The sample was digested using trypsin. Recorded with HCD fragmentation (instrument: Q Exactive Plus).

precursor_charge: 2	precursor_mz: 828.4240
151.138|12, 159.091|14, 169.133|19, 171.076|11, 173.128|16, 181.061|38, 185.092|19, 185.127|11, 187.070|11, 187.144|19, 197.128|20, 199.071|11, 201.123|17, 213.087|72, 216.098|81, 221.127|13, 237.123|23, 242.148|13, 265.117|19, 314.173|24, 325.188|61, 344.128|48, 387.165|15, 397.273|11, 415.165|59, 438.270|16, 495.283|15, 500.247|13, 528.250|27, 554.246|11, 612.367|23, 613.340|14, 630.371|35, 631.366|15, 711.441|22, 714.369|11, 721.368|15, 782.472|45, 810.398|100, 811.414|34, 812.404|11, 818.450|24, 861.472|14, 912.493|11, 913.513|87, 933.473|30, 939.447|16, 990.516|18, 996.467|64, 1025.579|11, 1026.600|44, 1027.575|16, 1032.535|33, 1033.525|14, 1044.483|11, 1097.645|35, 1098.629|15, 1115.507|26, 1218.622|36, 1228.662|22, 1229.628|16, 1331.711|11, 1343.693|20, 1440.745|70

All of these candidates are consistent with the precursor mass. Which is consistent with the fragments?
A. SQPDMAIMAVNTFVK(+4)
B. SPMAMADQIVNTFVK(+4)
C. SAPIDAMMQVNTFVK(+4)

Best fit: A

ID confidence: secure, 99%
Assigned peaks: 151.138 = y1 | 199.071 = b2-17 | 216.098 = b2 | 344.128 = internal-PDM | 397.273 = y3 | 415.165 = internal-PDMA | 528.250 = internal-PDMAI | 612.367 = y5 | 711.441 = y6 | 782.472 = y7 | 913.513 = y8 | 1026.600 = y9 | 1044.483 = b10 | 1097.645 = y10 | 1228.662 = y11 | 1343.693 = y12 | 1440.745 = y13